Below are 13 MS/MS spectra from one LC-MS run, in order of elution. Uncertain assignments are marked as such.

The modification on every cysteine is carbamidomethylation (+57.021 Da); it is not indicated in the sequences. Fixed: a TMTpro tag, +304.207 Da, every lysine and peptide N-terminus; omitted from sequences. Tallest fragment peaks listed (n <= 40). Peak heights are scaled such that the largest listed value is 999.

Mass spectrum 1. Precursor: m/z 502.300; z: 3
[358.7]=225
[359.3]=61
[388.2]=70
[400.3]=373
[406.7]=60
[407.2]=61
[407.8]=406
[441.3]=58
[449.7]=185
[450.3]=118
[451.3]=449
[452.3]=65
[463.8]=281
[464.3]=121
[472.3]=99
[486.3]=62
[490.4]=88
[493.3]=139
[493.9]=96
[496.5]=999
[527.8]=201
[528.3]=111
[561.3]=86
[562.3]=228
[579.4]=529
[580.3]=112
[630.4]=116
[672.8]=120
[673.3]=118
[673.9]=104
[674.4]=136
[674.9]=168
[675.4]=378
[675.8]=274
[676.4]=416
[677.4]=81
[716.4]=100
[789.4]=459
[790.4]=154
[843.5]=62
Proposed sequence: AWNLHQK
Conf.: confident
Explained intensity: 56% | Protein's organism: Homo sapiens | Order not shown by the fragments: A1-W2
Explained peaks:
[358.7]=225 y3++
[359.3]=61 ?
[388.2]=70 ?
[400.3]=373 ?
[406.7]=60 ?
[407.2]=61 ?
[407.8]=406 ?
[441.3]=58 ?
[449.7]=185 ?
[450.3]=118 ?
[451.3]=449 y1
[452.3]=65 y1 isotope
[463.8]=281 b5++
[464.3]=121 ?
[472.3]=99 y5++
[486.3]=62 ?
[490.4]=88 ?
[493.3]=139 ?
[493.9]=96 ?
[496.5]=999 p-H2O+++
[527.8]=201 b6++
[528.3]=111 ?
[561.3]=86 y2-H2O
[562.3]=228 b2
[579.4]=529 y2
[580.3]=112 y2 isotope
[630.4]=116 ?
[672.8]=120 ?
[673.3]=118 ?
[673.9]=104 ?
[674.4]=136 ?
[674.9]=168 ?
[675.4]=378 ?
[675.8]=274 ?
[676.4]=416 b3
[677.4]=81 b3 isotope
[716.4]=100 y3
[789.4]=459 b4
[790.4]=154 b4 isotope
[843.5]=62 ?

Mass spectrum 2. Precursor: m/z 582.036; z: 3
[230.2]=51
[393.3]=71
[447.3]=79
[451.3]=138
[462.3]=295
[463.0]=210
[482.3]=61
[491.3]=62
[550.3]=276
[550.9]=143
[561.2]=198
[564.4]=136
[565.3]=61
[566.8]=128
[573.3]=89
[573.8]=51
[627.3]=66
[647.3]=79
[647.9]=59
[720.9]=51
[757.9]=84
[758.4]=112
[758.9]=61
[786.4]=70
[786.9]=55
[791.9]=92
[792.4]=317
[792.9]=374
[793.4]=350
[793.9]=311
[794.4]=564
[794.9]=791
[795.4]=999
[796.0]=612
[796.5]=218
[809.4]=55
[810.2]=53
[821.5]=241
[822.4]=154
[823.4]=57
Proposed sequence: SVKPCLK
Conf.: fairly confident
Explained intensity: 16% | Protein's organism: Homo sapiens | Order not shown by the fragments: S1-V2, P4-C5
Explained peaks:
[230.2]=51 ?
[393.3]=71 ?
[447.3]=79 ?
[451.3]=138 y1
[462.3]=295 b3++
[463.0]=210 ?
[482.3]=61 ?
[491.3]=62 b2
[550.3]=276 ?
[550.9]=143 ?
[561.2]=198 ?
[564.4]=136 y2
[565.3]=61 y2 isotope
[566.8]=128 ?
[573.3]=89 ?
[573.8]=51 ?
[627.3]=66 y5++
[647.3]=79 b6++
[647.9]=59 ?
[720.9]=51 ?
[757.9]=84 ?
[758.4]=112 ?
[758.9]=61 ?
[786.4]=70 ?
[786.9]=55 ?
[791.9]=92 ?
[792.4]=317 ?
[792.9]=374 ?
[793.4]=350 ?
[793.9]=311 ?
[794.4]=564 ?
[794.9]=791 ?
[795.4]=999 ?
[796.0]=612 ?
[796.5]=218 ?
[809.4]=55 ?
[810.2]=53 ?
[821.5]=241 y4
[822.4]=154 y4 isotope
[823.4]=57 ?

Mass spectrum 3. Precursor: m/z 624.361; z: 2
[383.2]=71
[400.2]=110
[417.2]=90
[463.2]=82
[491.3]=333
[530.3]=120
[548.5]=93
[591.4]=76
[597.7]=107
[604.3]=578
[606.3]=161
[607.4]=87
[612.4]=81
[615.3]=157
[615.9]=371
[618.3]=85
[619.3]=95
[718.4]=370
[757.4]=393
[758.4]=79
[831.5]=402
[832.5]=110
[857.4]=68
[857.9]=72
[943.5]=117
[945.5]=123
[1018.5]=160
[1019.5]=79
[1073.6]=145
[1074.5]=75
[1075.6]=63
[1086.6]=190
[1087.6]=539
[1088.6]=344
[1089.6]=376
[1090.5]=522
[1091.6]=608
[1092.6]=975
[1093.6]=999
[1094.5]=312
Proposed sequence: WQVINQR
Conf.: confident
Explained intensity: 29% | Protein's organism: Homo sapiens | Order not shown by the fragments: none
Explained peaks:
[383.2]=71 ?
[400.2]=110 y3-NH3
[417.2]=90 y3
[463.2]=82 a1
[491.3]=333 b1
[530.3]=120 y4
[548.5]=93 ?
[591.4]=76 a2
[597.7]=107 ?
[604.3]=578 ?
[606.3]=161 ?
[607.4]=87 ?
[612.4]=81 y5-NH3
[615.3]=157 p-H2O++
[615.9]=371 ?
[618.3]=85 ?
[619.3]=95 b2
[718.4]=370 b3
[757.4]=393 y6
[758.4]=79 y6 isotope
[831.5]=402 b4
[832.5]=110 b4 isotope
[857.4]=68 ?
[857.9]=72 ?
[943.5]=117 ?
[945.5]=123 b5
[1018.5]=160 ?
[1019.5]=79 ?
[1073.6]=145 b6
[1074.5]=75 b6 isotope
[1075.6]=63 ?
[1086.6]=190 ?
[1087.6]=539 ?
[1088.6]=344 ?
[1089.6]=376 ?
[1090.5]=522 ?
[1091.6]=608 ?
[1092.6]=975 ?
[1093.6]=999 ?
[1094.5]=312 ?

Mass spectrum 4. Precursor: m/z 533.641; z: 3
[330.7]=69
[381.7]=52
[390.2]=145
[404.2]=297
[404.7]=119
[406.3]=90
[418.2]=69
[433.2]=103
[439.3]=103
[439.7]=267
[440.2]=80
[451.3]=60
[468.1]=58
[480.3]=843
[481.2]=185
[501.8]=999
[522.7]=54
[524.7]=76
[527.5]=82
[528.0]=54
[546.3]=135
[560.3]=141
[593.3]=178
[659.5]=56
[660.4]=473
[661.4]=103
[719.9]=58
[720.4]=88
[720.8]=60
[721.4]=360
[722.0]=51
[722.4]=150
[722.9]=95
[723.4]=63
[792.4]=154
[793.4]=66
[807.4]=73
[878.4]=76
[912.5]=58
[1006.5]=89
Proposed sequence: LQNFAQLPAHR
Conf.: confident
Explained intensity: 59% | Protein's organism: Homo sapiens | Order not shown by the fragments: P8-R11
Explained peaks:
[330.7]=69 ?
[381.7]=52 ?
[390.2]=145 a1
[404.2]=297 b4++
[404.7]=119 ?
[406.3]=90 ?
[418.2]=69 b1
[433.2]=103 ?
[439.3]=103 ?
[439.7]=267 b5++
[440.2]=80 ?
[451.3]=60 ?
[468.1]=58 ?
[480.3]=843 y4
[481.2]=185 y4 isotope
[501.8]=999 ?
[522.7]=54 ?
[524.7]=76 ?
[527.5]=82 y9++
[528.0]=54 ?
[546.3]=135 b2
[560.3]=141 b7++
[593.3]=178 y5
[659.5]=56 ?
[660.4]=473 b3
[661.4]=103 b3 isotope
[719.9]=58 ?
[720.4]=88 ?
[720.8]=60 ?
[721.4]=360 y6
[722.0]=51 ?
[722.4]=150 ?
[722.9]=95 ?
[723.4]=63 ?
[792.4]=154 y7
[793.4]=66 y7 isotope
[807.4]=73 b4
[878.4]=76 b5
[912.5]=58 ?
[1006.5]=89 b6

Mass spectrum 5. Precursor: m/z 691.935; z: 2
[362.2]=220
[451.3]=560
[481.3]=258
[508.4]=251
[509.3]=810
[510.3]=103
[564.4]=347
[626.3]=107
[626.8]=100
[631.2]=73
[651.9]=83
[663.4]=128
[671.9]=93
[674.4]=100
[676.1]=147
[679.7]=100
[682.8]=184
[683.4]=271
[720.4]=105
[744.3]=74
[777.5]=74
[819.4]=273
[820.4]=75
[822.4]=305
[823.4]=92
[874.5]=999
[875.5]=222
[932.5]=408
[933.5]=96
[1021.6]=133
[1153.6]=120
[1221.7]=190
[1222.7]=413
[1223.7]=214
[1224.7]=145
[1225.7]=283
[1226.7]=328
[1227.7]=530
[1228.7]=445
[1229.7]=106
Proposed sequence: GFPNVLK
Conf.: confident
Explained intensity: 52% | Protein's organism: Homo sapiens | Order not shown by the fragments: none
Explained peaks:
[362.2]=220 b1
[451.3]=560 y1
[481.3]=258 a2
[508.4]=251 ?
[509.3]=810 b2
[510.3]=103 b2 isotope
[564.4]=347 y2
[626.3]=107 ?
[626.8]=100 ?
[631.2]=73 ?
[651.9]=83 ?
[663.4]=128 y3
[671.9]=93 ?
[674.4]=100 ?
[676.1]=147 ?
[679.7]=100 ?
[682.8]=184 p-H2O++
[683.4]=271 ?
[720.4]=105 b4
[744.3]=74 ?
[777.5]=74 y4
[819.4]=273 b5
[820.4]=75 b5 isotope
[822.4]=305 ?
[823.4]=92 ?
[874.5]=999 y5
[875.5]=222 y5 isotope
[932.5]=408 b6
[933.5]=96 b6 isotope
[1021.6]=133 y6
[1153.6]=120 ?
[1221.7]=190 ?
[1222.7]=413 ?
[1223.7]=214 ?
[1224.7]=145 ?
[1225.7]=283 ?
[1226.7]=328 ?
[1227.7]=530 ?
[1228.7]=445 ?
[1229.7]=106 ?

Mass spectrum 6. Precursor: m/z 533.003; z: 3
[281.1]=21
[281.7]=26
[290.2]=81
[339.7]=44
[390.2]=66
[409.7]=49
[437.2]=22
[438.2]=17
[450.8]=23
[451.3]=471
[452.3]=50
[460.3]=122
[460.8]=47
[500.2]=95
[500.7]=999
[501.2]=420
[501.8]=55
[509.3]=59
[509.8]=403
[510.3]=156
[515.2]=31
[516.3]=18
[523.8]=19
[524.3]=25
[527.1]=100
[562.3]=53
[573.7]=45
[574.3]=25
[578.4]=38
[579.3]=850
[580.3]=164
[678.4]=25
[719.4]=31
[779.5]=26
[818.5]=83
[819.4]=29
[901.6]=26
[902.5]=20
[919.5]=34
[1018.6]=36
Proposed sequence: GFPLVTVQK
Conf.: confident
Explained intensity: 79% | Protein's organism: Homo sapiens | Order not shown by the fragments: G1-F2, P3-L4
Explained peaks:
[281.1]=21 ?
[281.7]=26 ?
[290.2]=81 y2++
[339.7]=44 y3++
[390.2]=66 y4++
[409.7]=49 b5++
[437.2]=22 ?
[438.2]=17 ?
[450.8]=23 ?
[451.3]=471 y1
[452.3]=50 y1 isotope
[460.3]=122 b6++
[460.8]=47 ?
[500.2]=95 ?
[500.7]=999 b7-H2O++
[501.2]=420 ?
[501.8]=55 ?
[509.3]=59 b2
[509.8]=403 b7++
[510.3]=156 ?
[515.2]=31 ?
[516.3]=18 ?
[523.8]=19 ?
[524.3]=25 ?
[527.1]=100 p-H2O+++
[562.3]=53 y2-NH3
[573.7]=45 b8++
[574.3]=25 ?
[578.4]=38 a3
[579.3]=850 y2
[580.3]=164 y2 isotope
[678.4]=25 y3
[719.4]=31 b4
[779.5]=26 y4
[818.5]=83 b5
[819.4]=29 b5 isotope
[901.6]=26 b6-H2O
[902.5]=20 ?
[919.5]=34 b6
[1018.6]=36 b7

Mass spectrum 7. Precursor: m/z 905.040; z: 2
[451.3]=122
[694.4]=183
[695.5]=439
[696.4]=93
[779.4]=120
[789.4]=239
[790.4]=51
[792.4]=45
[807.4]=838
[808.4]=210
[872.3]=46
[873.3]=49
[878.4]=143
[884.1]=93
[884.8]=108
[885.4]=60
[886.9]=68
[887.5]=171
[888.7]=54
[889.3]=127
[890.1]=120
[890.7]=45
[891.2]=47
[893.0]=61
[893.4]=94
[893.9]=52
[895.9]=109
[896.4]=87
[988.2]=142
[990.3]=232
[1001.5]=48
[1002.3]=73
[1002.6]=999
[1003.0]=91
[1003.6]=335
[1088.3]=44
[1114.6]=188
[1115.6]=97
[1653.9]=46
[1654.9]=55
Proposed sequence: SNTSLPPLPFK
Conf.: confident
Explained intensity: 57% | Protein's organism: Homo sapiens | Order not shown by the fragments: S1-S4, P9-F10
Explained peaks:
[451.3]=122 y1
[694.4]=183 b4
[695.5]=439 y3
[696.4]=93 y3 isotope
[779.4]=120 a5
[789.4]=239 b5-H2O
[790.4]=51 ?
[792.4]=45 ?
[807.4]=838 b5
[808.4]=210 ?
[872.3]=46 ?
[873.3]=49 ?
[878.4]=143 ?
[884.1]=93 ?
[884.8]=108 ?
[885.4]=60 ?
[886.9]=68 ?
[887.5]=171 b6-NH3
[888.7]=54 ?
[889.3]=127 ?
[890.1]=120 ?
[890.7]=45 ?
[891.2]=47 ?
[893.0]=61 ?
[893.4]=94 ?
[893.9]=52 ?
[895.9]=109 p-H2O++
[896.4]=87 ?
[988.2]=142 ?
[990.3]=232 ?
[1001.5]=48 b7
[1002.3]=73 ?
[1002.6]=999 y6
[1003.0]=91 ?
[1003.6]=335 ?
[1088.3]=44 ?
[1114.6]=188 b8
[1115.6]=97 ?
[1653.9]=46 ?
[1654.9]=55 ?

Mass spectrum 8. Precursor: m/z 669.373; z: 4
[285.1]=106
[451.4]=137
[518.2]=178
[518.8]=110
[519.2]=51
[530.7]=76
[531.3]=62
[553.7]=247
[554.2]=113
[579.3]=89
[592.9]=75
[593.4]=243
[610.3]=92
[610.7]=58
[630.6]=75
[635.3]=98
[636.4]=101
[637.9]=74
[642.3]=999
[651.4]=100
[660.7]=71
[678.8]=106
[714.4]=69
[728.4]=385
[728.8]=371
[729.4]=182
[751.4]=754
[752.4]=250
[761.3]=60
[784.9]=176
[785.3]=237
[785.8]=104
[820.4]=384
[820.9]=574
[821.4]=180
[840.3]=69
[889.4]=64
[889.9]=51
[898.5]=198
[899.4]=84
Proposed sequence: AFLDFHALPYQVVEVNPVRR
Conf.: fairly confident
Explained intensity: 53% | Protein's organism: Homo sapiens | Order not shown by the fragments: A1-L3, P9-R20
Explained peaks:
[285.1]=106 ?
[451.4]=137 ?
[518.2]=178 ?
[518.8]=110 ?
[519.2]=51 ?
[530.7]=76 ?
[531.3]=62 ?
[553.7]=247 b7++
[554.2]=113 ?
[579.3]=89 ?
[592.9]=75 ?
[593.4]=243 ?
[610.3]=92 b8++
[610.7]=58 ?
[630.6]=75 ?
[635.3]=98 ?
[636.4]=101 b3
[637.9]=74 ?
[642.3]=999 y16+++
[651.4]=100 ?
[660.7]=71 ?
[678.8]=106 ?
[714.4]=69 ?
[728.4]=385 y12++
[728.8]=371 ?
[729.4]=182 ?
[751.4]=754 b4
[752.4]=250 b4 isotope
[761.3]=60 ?
[784.9]=176 ?
[785.3]=237 y13++
[785.8]=104 ?
[820.4]=384 ?
[820.9]=574 y14++
[821.4]=180 ?
[840.3]=69 ?
[889.4]=64 ?
[889.9]=51 ?
[898.5]=198 b5
[899.4]=84 b5 isotope

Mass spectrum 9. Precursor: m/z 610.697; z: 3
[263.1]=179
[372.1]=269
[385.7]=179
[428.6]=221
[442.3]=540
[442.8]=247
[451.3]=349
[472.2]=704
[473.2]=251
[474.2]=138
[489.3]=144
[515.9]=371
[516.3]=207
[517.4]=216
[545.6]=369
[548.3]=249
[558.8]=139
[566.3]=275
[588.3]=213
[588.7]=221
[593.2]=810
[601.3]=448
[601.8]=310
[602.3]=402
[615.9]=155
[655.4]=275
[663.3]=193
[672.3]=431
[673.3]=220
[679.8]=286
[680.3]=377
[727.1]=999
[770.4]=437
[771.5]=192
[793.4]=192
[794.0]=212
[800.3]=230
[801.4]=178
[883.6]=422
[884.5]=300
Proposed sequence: AIPLAIFQAEPTVR
Conf.: confident
Explained intensity: 39% | Protein's organism: Homo sapiens | Order not shown by the fragments: A1-I2, P3-L4, P11-R14
Explained peaks:
[263.1]=179 ?
[372.1]=269 ?
[385.7]=179 ?
[428.6]=221 ?
[442.3]=540 ?
[442.8]=247 ?
[451.3]=349 ?
[472.2]=704 y4
[473.2]=251 y4 isotope
[474.2]=138 ?
[489.3]=144 b2
[515.9]=371 b7++
[516.3]=207 ?
[517.4]=216 ?
[545.6]=369 ?
[548.3]=249 ?
[558.8]=139 ?
[566.3]=275 y10++
[588.3]=213 ?
[588.7]=221 ?
[593.2]=810 ?
[601.3]=448 y5
[601.8]=310 ?
[602.3]=402 ?
[615.9]=155 b9++
[655.4]=275 ?
[663.3]=193 ?
[672.3]=431 y6
[673.3]=220 y6 isotope
[679.8]=286 ?
[680.3]=377 b10++
[727.1]=999 ?
[770.4]=437 b5
[771.5]=192 b5 isotope
[793.4]=192 ?
[794.0]=212 ?
[800.3]=230 y7
[801.4]=178 ?
[883.6]=422 b6
[884.5]=300 b6 isotope

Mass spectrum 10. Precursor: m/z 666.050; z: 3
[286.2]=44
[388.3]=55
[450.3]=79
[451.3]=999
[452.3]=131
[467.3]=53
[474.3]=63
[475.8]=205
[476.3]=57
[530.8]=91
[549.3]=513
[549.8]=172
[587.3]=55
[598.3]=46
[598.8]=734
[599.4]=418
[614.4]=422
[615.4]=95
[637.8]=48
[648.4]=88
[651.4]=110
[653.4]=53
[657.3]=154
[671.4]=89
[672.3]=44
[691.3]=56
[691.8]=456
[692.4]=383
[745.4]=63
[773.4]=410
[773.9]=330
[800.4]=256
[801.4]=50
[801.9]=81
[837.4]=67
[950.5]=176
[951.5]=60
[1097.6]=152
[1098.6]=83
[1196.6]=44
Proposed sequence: IGSFQLFVEGYK
Conf.: confident
Explained intensity: 68% | Protein's organism: Homo sapiens | Order not shown by the fragments: I1-Q5
Explained peaks:
[286.2]=44 ?
[388.3]=55 ?
[450.3]=79 y5++
[451.3]=999 y1
[452.3]=131 y1 isotope
[467.3]=53 ?
[474.3]=63 ?
[475.8]=205 b6++
[476.3]=57 ?
[530.8]=91 ?
[549.3]=513 b7++
[549.8]=172 ?
[587.3]=55 ?
[598.3]=46 ?
[598.8]=734 b8++
[599.4]=418 ?
[614.4]=422 y2
[615.4]=95 y2 isotope
[637.8]=48 ?
[648.4]=88 ?
[651.4]=110 ?
[653.4]=53 y3-H2O
[657.3]=154 ?
[671.4]=89 y3
[672.3]=44 y3 isotope
[691.3]=56 ?
[691.8]=456 b10++
[692.4]=383 ?
[745.4]=63 ?
[773.4]=410 b11++
[773.9]=330 ?
[800.4]=256 y4
[801.4]=50 y4 isotope
[801.9]=81 ?
[837.4]=67 b5
[950.5]=176 b6
[951.5]=60 b6 isotope
[1097.6]=152 b7
[1098.6]=83 b7 isotope
[1196.6]=44 b8

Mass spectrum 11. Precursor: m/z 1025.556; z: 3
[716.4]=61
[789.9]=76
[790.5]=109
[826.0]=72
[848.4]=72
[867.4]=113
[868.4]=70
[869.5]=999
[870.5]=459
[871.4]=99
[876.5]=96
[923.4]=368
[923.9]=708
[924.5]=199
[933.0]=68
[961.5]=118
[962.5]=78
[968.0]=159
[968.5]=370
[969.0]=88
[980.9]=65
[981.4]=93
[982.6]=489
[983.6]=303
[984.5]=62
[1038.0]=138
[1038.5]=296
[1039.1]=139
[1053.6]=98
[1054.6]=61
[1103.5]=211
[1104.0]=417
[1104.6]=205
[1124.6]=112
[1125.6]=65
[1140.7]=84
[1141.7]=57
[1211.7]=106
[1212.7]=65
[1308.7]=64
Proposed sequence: TEEAIIYSYGFATIASAIPAYSK
Conf.: fairly confident
Explained intensity: 60% | Protein's organism: Homo sapiens | Order not shown by the fragments: T1-I5, S8-G10, A12-A15, P19-K23
Explained peaks:
[716.4]=61 b10++
[789.9]=76 b11++
[790.5]=109 ?
[826.0]=72 ?
[848.4]=72 b5
[867.4]=113 ?
[868.4]=70 ?
[869.5]=999 y5
[870.5]=459 y5 isotope
[871.4]=99 ?
[876.5]=96 ?
[923.4]=368 b14-H2O++ or y15-H2O++
[923.9]=708 ?
[924.5]=199 ?
[933.0]=68 ?
[961.5]=118 b6
[962.5]=78 b6 isotope
[968.0]=159 ?
[968.5]=370 b15++
[969.0]=88 ?
[980.9]=65 ?
[981.4]=93 ?
[982.6]=489 y6
[983.6]=303 y6 isotope
[984.5]=62 ?
[1038.0]=138 b17-H2O++
[1038.5]=296 ?
[1039.1]=139 ?
[1053.6]=98 y7
[1054.6]=61 y7 isotope
[1103.5]=211 ?
[1104.0]=417 b18++
[1104.6]=205 ?
[1124.6]=112 b7
[1125.6]=65 b7 isotope
[1140.7]=84 y8
[1141.7]=57 y8 isotope
[1211.7]=106 y9 or b8
[1212.7]=65 ?
[1308.7]=64 ?

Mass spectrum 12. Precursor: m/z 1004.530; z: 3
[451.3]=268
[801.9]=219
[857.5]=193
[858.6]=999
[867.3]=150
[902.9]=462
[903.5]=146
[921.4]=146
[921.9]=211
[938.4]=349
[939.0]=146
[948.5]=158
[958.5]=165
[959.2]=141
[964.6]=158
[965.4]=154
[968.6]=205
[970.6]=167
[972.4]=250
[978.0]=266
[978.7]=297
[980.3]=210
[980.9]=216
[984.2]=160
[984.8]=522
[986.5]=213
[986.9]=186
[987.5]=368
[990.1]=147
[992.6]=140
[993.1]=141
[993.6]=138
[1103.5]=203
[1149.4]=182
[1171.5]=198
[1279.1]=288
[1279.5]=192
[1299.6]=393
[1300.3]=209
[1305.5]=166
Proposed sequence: VAGTWYSLAMAASDISLLDAQSAPLR
Conf.: tentative
Explained peaks:
[451.3]=268 ?
[801.9]=219 ?
[857.5]=193 y8
[858.6]=999 ?
[867.3]=150 ?
[902.9]=462 ?
[903.5]=146 ?
[921.4]=146 ?
[921.9]=211 b15++
[938.4]=349 ?
[939.0]=146 ?
[948.5]=158 ?
[958.5]=165 ?
[959.2]=141 ?
[964.6]=158 b6-H2O
[965.4]=154 ?
[968.6]=205 ?
[970.6]=167 y9
[972.4]=250 y19++
[978.0]=266 ?
[978.7]=297 ?
[980.3]=210 ?
[980.9]=216 ?
[984.2]=160 ?
[984.8]=522 ?
[986.5]=213 ?
[986.9]=186 ?
[987.5]=368 ?
[990.1]=147 ?
[992.6]=140 ?
[993.1]=141 ?
[993.6]=138 ?
[1103.5]=203 ?
[1149.4]=182 ?
[1171.5]=198 b20++
[1279.1]=288 b22++
[1279.5]=192 ?
[1299.6]=393 ?
[1300.3]=209 ?
[1305.5]=166 ?

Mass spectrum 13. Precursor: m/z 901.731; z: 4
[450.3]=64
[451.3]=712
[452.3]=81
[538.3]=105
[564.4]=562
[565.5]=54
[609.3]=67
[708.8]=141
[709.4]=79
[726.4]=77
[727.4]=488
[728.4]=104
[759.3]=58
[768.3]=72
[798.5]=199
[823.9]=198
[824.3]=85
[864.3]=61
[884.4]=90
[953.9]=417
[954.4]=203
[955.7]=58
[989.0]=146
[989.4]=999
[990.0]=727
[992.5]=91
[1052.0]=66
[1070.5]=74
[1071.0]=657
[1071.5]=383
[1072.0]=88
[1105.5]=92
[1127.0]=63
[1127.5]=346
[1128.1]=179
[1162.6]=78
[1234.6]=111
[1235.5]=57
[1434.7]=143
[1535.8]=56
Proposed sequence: VSMELGGLAPFIVFDSANVDQAVAGAMASK
Conf.: tentative
Explained peaks:
[450.3]=64 ?
[451.3]=712 y1
[452.3]=81 y1 isotope
[538.3]=105 y2
[564.4]=562 ?
[565.5]=54 ?
[609.3]=67 y3
[708.8]=141 ?
[709.4]=79 ?
[726.4]=77 y12++
[727.4]=488 ?
[728.4]=104 ?
[759.3]=58 ?
[768.3]=72 ?
[798.5]=199 ?
[823.9]=198 ?
[824.3]=85 ?
[864.3]=61 b5
[884.4]=90 ?
[953.9]=417 ?
[954.4]=203 ?
[955.7]=58 ?
[989.0]=146 ?
[989.4]=999 ?
[990.0]=727 ?
[992.5]=91 ?
[1052.0]=66 ?
[1070.5]=74 ?
[1071.0]=657 ?
[1071.5]=383 ?
[1072.0]=88 ?
[1105.5]=92 ?
[1127.0]=63 b19++
[1127.5]=346 ?
[1128.1]=179 ?
[1162.6]=78 b9
[1234.6]=111 ?
[1235.5]=57 ?
[1434.7]=143 y12-NH3
[1535.8]=56 ?

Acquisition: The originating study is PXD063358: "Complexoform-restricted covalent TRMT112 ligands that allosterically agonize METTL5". Taxonomy: Homo sapiens. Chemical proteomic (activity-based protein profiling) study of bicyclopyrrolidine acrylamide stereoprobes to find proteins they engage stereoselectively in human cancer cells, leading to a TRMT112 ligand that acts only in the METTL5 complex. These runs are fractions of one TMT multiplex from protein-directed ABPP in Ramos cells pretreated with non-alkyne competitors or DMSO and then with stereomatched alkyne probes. Experimental condition: strain: Ramos; material: cells; extract: streptavidin enrichment of probe-labelled proteins (protein-directed ABPP); method: TMT multiplex, MS3, Orbitrap; multiplexed conditions: DMSO or competitors FWG-1A, FWG-1B, FWG-2A, FWG-2B (50 µM, 3 h) followed by alkyne probes FWG-3A, FWG-3B, FWG-4A, FWG-4B (10 µM, 1 h); fraction: 10. Digestion: trypsin. Method used for fragmentation: CID. Fragment masses are of low resolution, good to about 0.5 m/z.